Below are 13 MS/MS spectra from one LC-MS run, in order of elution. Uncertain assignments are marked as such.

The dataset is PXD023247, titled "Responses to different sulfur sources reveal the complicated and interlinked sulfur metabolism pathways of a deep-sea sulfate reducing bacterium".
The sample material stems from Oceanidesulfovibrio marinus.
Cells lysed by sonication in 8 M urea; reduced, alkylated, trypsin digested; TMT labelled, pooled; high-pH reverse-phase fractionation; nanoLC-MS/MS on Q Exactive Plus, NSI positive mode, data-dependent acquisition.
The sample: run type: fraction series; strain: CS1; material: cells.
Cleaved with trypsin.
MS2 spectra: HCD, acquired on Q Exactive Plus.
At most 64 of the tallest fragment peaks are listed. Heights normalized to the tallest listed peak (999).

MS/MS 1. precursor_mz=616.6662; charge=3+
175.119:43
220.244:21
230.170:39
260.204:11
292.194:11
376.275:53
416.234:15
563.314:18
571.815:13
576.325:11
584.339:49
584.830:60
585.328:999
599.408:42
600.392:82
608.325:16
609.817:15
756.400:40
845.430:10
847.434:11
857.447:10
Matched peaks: 230.170 intact tag | 376.275 y1 | 576.325 a3
Sequence: (tmt)-YNPYHRPEDAK(tmt)
Assignment confidence: 60%
Neutral mass: 1846.977 Da

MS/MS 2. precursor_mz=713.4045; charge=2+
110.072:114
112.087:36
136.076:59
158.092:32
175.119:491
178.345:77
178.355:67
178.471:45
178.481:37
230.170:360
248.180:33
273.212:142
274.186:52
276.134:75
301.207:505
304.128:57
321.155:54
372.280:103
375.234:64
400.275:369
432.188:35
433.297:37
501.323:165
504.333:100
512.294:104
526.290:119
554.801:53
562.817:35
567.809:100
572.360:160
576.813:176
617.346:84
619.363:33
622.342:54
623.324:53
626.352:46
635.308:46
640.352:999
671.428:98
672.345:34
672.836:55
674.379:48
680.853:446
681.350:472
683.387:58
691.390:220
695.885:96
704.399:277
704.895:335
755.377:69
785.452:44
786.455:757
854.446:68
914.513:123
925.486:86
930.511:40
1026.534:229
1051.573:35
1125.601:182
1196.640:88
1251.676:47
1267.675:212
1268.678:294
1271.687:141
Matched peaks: 110.072 immonium H | 112.087 immonium R-17 | 158.092 y1-17 | 175.119 y1 | 230.170 intact tag | 273.212 a1 | 274.186 y2 | 301.207 b1 | 372.280 a2 | 375.234 y3 | 400.275 b2 | 501.323 b3 | 512.294 y4 | 526.290 b8(2+) | 567.809 b9-18(2+) | 572.360 b4 | 576.813 b9(2+) | 617.346 b10-18(2+) | 622.342 y5-18 | 623.324 y5-17 | 626.352 b10(2+) | 640.352 y5 | 671.428 b5 | 704.399 precursor-18(2+) | 704.895 precursor-17(2+) | 755.377 y6 | 786.455 b6 | 854.446 y7 | 914.513 b7 | 925.486 y8 | 1026.534 y9 | 1051.573 b8 | 1125.601 y10
Sequence: (tmt)-AVTAVDQHTVR
Assignment confidence: 99%
Formula: C58[13C]4H105N18[15N]O19; Neutral mass: 1424.794 Da

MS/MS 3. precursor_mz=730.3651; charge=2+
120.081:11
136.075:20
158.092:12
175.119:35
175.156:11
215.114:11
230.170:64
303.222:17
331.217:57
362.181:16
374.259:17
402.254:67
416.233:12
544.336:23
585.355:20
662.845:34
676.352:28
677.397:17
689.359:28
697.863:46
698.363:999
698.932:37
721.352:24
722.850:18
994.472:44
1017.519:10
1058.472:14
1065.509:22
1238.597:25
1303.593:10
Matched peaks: 120.081 immonium F | 136.075 immonium Y | 158.092 y1-17 | 175.119 y1 | 215.114 y2-17 | 230.170 intact tag | 303.222 a1 | 331.217 b1 | 362.181 y3-17 | 374.259 a2 | 402.254 b2 | 698.363 precursor-64(2+) | 721.352 precursor-18(2+) | 994.472 y9-64 | 1017.519 b8-64 | 1058.472 y9 | 1065.509 y10-64
Sequence: (tmt)-TAPNM(ox)GTYFGR
Assignment confidence: 90%
Formula: C61[13C]4H99N16[15N]O19S; Neutral mass: 1458.716 Da

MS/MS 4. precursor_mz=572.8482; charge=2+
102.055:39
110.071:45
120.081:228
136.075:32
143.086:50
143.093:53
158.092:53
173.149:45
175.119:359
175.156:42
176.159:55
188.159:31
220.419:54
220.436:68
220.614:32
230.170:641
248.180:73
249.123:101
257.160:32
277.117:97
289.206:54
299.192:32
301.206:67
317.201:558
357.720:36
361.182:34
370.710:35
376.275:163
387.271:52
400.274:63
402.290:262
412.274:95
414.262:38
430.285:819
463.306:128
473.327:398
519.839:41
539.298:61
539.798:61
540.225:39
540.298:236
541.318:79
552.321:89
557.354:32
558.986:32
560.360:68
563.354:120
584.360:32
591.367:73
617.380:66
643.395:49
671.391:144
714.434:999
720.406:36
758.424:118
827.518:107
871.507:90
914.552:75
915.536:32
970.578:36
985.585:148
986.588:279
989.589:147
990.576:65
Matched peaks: 102.055 immonium E | 158.092 y1-17 | 175.119 y1 | 230.170 intact tag | 257.160 y2-17 | 301.206 b1 | 387.271 y3 | 400.274 b2 | 758.424 b5 | 871.507 b6 | 970.578 b7
Sequence: (tmt)-AVQTELVR
Assignment confidence: 90%
Formula: C47[13C]4H90N13[15N]O15; Neutral mass: 1143.682 Da

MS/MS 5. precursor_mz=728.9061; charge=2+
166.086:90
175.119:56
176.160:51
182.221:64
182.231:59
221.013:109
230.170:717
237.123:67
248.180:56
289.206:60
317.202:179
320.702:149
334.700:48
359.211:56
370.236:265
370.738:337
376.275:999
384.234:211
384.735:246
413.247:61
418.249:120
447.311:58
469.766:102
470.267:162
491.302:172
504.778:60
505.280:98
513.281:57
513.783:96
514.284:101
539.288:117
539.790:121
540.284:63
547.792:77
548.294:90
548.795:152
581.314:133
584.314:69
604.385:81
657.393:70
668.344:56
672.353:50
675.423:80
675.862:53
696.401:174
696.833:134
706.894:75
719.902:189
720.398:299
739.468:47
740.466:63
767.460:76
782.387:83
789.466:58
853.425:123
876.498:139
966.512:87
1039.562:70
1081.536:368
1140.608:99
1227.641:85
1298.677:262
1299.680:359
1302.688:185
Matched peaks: 230.170 intact tag | 289.206 a1 | 317.202 b1 | 376.275 y1 | 418.249 b2 | 491.302 y2 | 581.314 b3 | 604.385 y3 | 668.344 b4 | 675.423 y4 | 719.902 precursor-18(2+) | 720.398 precursor-17(2+) | 782.387 b5 | 789.466 y5 | 853.425 b6 | 876.498 y6 | 966.512 b7 | 1039.562 y7 | 1081.536 b8 | 1140.608 y8
Sequence: (tmt)-STYSNALDK(tmt)
Assignment confidence: 99%
Formula: C58[13C]8H107N13[15N]2O21; Source protein: Uncharacterized protein (E8L03_11140, A0ABX6NH35); Neutral mass: 1455.798 Da

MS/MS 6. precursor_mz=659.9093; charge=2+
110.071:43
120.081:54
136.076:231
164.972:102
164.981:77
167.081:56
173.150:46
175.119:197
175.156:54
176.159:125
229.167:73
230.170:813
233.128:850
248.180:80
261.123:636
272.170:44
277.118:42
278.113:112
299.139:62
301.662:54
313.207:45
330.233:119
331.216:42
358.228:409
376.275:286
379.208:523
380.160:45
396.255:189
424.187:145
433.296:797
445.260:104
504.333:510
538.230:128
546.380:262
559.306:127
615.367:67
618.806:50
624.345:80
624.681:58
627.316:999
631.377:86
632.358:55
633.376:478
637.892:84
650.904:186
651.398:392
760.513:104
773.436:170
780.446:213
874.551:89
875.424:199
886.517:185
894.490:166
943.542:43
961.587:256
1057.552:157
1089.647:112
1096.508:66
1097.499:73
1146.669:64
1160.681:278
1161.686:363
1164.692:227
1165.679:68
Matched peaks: 230.170 intact tag | 330.233 y4(2+) | 358.228 b1 | 376.275 y1 | 433.296 y2 | 445.260 b2 | 546.380 y3 | 559.306 b3 | 650.904 precursor-18(2+) | 651.398 precursor-17(2+) | 760.513 y5 | 773.436 b5 | 874.551 y6 | 886.517 b6 | 943.542 b7 | 961.587 y7
Sequence: (tmt)-QSNTLLGK(tmt)
Assignment confidence: 99%
Formula: C52[13C]8H105N13[15N]2O17; Source protein: Uncharacterized protein (E8L03_20200, A0ABX6NLI5); Neutral mass: 1317.804 Da

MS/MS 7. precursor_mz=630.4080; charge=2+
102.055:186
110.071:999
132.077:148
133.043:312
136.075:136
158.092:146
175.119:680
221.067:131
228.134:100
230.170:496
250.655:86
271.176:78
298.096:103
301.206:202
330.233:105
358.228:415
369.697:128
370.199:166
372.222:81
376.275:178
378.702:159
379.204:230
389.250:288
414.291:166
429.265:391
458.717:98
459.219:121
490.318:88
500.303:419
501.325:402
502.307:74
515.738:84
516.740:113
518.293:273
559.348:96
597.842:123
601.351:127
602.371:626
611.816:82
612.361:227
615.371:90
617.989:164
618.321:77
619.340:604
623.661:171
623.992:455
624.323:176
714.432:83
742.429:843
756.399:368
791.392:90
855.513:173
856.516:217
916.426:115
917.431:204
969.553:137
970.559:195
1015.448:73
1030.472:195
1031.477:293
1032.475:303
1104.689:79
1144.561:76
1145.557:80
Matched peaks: 230.170 intact tag | 330.233 a1 | 358.228 b1 | 376.275 y1 | 490.318 y3
Sequence: (tmt)-QTVLVGGK(tmt)
Assignment confidence: 90%
Formula: C51[13C]8H104N12[15N]2O15; Source protein: Pyruvate, water dikinase (E8L03_17475, A0ABX6NKP6); Neutral mass: 1258.801 Da
Another precursor seems to contribute: (tmt)-QAAELLNC(cam)HTETLR [z=3] - 175.119 y1 | 389.250 y3 | 429.265 b2 | 500.303 b3 | 518.293 y4 | 619.340 y5 | 742.429 b5 | 756.399 y6 | 855.513 b6 | 916.426 y7 | 969.553 b7 | 1030.472 y8

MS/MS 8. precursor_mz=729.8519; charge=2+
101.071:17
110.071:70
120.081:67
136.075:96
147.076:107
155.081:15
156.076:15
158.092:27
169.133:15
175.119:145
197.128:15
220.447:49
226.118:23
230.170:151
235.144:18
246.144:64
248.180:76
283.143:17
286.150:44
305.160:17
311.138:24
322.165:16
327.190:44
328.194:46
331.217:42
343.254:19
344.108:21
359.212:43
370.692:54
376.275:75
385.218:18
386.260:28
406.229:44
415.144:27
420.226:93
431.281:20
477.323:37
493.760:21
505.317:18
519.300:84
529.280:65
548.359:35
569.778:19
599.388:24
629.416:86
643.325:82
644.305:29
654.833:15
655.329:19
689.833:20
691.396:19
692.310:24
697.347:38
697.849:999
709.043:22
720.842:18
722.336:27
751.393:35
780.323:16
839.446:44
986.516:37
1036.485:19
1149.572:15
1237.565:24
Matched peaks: 101.071 immonium Q | 120.081 immonium F | 158.092 y1-17 | 175.119 y1 | 230.170 intact tag | 305.160 y2-17 | 331.217 a1 | 359.212 b1 | 529.280 b3-64 | 644.305 b4-64 | 697.849 precursor-64(2+) | 720.842 precursor-18(2+) | 751.393 y6 | 1036.485 y9-64
Sequence: (tmt)-EM(ox)SDAVQMFR
Assignment confidence: 60%
Competing matches: (tmt)-EMSDAVQM(ox)FR (prob. 30%)
Source protein: Hydantoinase/oxoprolinase family protein (DQK91_07340, A0A6P1ZMB1); Neutral mass: 1457.689 Da

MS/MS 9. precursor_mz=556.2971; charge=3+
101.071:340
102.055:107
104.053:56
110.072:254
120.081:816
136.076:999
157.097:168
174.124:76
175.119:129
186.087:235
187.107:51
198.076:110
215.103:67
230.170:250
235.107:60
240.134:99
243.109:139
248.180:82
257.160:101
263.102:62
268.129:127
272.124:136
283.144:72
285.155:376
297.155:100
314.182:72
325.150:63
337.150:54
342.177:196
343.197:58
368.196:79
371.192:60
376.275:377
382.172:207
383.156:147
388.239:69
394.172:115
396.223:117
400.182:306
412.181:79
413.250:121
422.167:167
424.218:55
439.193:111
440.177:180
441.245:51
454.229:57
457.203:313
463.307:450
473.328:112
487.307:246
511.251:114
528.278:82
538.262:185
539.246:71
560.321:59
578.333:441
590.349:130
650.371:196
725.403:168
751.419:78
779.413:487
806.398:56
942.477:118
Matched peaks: 102.055 immonium E | 120.081 immonium F | 136.076 immonium Y | 230.170 intact tag | 235.107 int. FD-28 | 263.102 int. FD | 376.275 y1 | 388.239 b2 | 463.307 y2 | 487.307 b3 | 560.321 y3-18 | 578.333 y3 | 650.371 b4 | 725.403 y4 | 751.419 a5 | 779.413 b5 | 942.477 b6
Sequence: (tmt)-GTVYEYFDSK(tmt)
Assignment confidence: 99%
Formula: C72[13C]8H117N13[15N]2O23; Neutral mass: 1665.869 Da

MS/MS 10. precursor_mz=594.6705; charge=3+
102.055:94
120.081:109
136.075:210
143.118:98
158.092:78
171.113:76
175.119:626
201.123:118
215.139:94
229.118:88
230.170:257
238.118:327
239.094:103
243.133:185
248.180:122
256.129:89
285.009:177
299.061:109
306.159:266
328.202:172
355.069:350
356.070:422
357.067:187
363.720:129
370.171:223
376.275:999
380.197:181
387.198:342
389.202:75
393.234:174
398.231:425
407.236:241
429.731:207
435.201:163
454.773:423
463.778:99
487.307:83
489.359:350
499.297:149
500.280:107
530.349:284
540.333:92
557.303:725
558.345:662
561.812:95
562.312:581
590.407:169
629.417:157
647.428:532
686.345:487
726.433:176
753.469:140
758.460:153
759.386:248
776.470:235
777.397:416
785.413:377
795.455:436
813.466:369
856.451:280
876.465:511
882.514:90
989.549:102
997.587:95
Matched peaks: 102.055 immonium E | 158.092 y1-17 | 175.119 y1 | 230.170 intact tag | 238.118 int. SAP-18 | 256.129 int. SAP | 370.171 y3-17 | 387.198 y3 | 487.307 b3 | 500.280 y4 | 530.349 a4 | 540.333 b4-18 | 557.303 y5 | 558.345 b4 | 686.345 y6 | 726.433 b6 | 785.413 y7 | 795.455 b7-18 | 813.466 b7 | 856.451 y8 | 997.587 b9
Sequence: (tmt)-VASAPASLAVEGLPDR
Assignment confidence: 99%
Formula: C75[13C]4H133N20[15N]O25; Neutral mass: 1780.990 Da

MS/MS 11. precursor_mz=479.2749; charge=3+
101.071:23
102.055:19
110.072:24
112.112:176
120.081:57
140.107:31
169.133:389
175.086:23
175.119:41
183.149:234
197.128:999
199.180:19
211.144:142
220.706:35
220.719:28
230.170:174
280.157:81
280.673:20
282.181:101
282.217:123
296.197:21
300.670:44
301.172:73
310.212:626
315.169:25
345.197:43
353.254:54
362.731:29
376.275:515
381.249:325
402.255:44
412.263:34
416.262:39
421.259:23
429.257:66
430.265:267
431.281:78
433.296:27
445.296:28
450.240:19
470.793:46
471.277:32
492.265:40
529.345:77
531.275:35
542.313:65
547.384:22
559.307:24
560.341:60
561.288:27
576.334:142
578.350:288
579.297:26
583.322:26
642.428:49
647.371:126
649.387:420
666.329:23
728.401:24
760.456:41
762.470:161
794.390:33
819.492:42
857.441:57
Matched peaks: 101.071 immonium Q | 120.081 immonium F | 175.119 y1 | 230.170 intact tag | 345.197 b1 | 416.262 y3 | 492.265 b2 | 529.345 y4 | 561.288 b3-18 | 579.297 b3 | 642.428 y5 | 666.329 b4 | 794.390 b5
Sequence: (tmt)-DFSSQLLQIR
Assignment confidence: 90%
Formula: C61[13C]4H107N16[15N]O19; Source protein: Leucine-binding protein domain-containing protein (DQK91_05260, A0A6P1ZKE0); Neutral mass: 1434.803 Da

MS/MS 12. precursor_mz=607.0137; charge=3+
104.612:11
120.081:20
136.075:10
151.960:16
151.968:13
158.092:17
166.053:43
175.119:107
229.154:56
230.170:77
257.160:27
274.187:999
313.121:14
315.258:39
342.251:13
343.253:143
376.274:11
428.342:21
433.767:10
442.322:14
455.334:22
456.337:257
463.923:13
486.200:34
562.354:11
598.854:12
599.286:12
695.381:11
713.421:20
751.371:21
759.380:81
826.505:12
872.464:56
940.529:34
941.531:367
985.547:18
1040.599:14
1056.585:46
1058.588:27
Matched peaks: 136.075 immonium Y | 158.092 y1-17 | 175.119 y1 | 230.170 intact tag | 315.258 a1 | 343.253 b1 | 442.322 b2 | 751.371 y6
Sequence: (tmt)-IVLNQSAIGELNYR
Assignment confidence: 90%
Formula: C78[13C]4H136N21[15N]O24; Source protein: Glycosyltransferase family 1 protein (DQK91_03785, A0A6P1ZJK6); Neutral mass: 1818.019 Da

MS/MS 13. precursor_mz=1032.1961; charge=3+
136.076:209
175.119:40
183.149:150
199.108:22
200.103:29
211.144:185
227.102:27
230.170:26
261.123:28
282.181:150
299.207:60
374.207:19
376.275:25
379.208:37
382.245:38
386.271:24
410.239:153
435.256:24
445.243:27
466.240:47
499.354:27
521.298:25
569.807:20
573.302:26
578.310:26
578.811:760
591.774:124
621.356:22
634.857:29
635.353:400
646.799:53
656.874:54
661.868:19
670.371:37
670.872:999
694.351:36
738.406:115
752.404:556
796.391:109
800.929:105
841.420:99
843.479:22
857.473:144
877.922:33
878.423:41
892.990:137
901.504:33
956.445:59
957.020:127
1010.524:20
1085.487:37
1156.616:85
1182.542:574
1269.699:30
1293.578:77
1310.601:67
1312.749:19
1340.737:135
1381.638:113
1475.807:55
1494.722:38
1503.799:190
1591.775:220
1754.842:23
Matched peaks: 136.076 immonium Y | 175.119 y1 | 183.149 int. LP-28 | 199.108 int. PE-28 | 200.103 int. AQ | 211.144 int. LP | 227.102 int. PE | 230.170 intact tag | 261.123 int. YP | 282.181 int. PLA | 374.207 int. YPL | 379.208 y3 | 386.271 b1 | 410.239 int. PLAQ | 435.256 b6(2+) | 445.243 int. IAYP | 466.240 y4 | 499.354 b2 | 521.298 b8(2+) | 569.807 b9-18(2+) | 578.811 b9(2+) | 591.774 y10(2+) | 635.353 b10(2+) | 646.799 y11-18(2+) | 661.868 b11-18(2+) | 670.872 b11(2+) | 694.351 y6 | 752.404 b12(2+) | 796.391 y14(2+) | 800.929 b13(2+) | 841.420 y7 | 857.473 b14(2+) | 877.922 y15(2+) | 878.423 y15(2+) M+1 | 892.990 b15(2+) | 956.445 y8 | 957.020 b16(2+) | 1085.487 y9 | 1156.616 b9 | 1182.542 y10 | 1269.699 b10 | 1293.578 y11-17 | 1310.601 y11 | 1312.749 a11 | 1340.737 b11 | 1381.638 y12 | 1475.807 a12 | 1494.722 y13 | 1503.799 b12 | 1591.775 y14 | 1754.842 y15
Sequence: (tmt)-RLPGSETADIAYPLAQPEDFDLSGFR
Assignment confidence: 99%
Formula: C136[13C]4H213N34[15N]O44; Neutral mass: 3093.566 Da